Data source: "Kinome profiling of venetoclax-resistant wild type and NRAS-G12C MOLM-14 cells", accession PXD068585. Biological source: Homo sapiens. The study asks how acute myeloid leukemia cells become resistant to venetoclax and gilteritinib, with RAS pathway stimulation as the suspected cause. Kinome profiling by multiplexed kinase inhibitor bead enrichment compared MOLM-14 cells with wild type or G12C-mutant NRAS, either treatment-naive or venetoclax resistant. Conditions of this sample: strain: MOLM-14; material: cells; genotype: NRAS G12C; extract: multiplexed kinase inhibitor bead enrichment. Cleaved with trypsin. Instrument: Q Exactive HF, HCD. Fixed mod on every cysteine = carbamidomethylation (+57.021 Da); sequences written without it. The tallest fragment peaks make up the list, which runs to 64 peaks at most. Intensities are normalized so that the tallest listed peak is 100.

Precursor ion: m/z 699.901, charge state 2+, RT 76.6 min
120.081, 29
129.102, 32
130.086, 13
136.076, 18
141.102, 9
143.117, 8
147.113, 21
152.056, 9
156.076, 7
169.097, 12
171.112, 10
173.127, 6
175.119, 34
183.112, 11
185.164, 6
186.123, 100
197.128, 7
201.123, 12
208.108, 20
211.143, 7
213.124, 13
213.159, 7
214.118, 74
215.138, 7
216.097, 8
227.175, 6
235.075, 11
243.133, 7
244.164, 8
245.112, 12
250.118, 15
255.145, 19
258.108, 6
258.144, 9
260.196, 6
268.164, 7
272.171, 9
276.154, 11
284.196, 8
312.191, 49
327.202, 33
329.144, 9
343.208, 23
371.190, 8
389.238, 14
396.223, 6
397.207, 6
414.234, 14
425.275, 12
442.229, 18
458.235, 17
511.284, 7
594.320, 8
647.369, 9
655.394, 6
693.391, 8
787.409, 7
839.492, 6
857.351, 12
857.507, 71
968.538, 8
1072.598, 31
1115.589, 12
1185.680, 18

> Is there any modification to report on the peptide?
No.

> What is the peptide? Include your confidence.
NVLSQPLTQATVK (0.99)

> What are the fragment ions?
| m/z | ion |
|---|---|
| 147.11 | y1 |
| 647.37 | y6 |
| 857.51 | y8 |
| 1072.60 | y10 |
| 1185.68 | y11 |
| 214.12 | b2 |
| 327.20 | b3 |
| 414.23 | b4 |
| 129.10 | y1-H2O |
| 130.09 | y1-NH3 |
| 839.49 | y8-H2O |
| 968.54 | y9-NH3 |
| 396.22 | b4-H2O |
| 397.21 | b4-NH3 |
| 186.12 | a2 |
| 312.19 | int PLT |
| 511.28 | int PLTQA |

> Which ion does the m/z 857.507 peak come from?
The ion observed at m/z 857.507 is y8. It represents the last 8 residues (PLTQATVK), charge 1+.

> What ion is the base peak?
That peak, m/z 186.123, is a2: the first 2 residues (NV), charge 1+, minus CO.

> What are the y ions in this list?
y1, y6, y8, y10 and y11.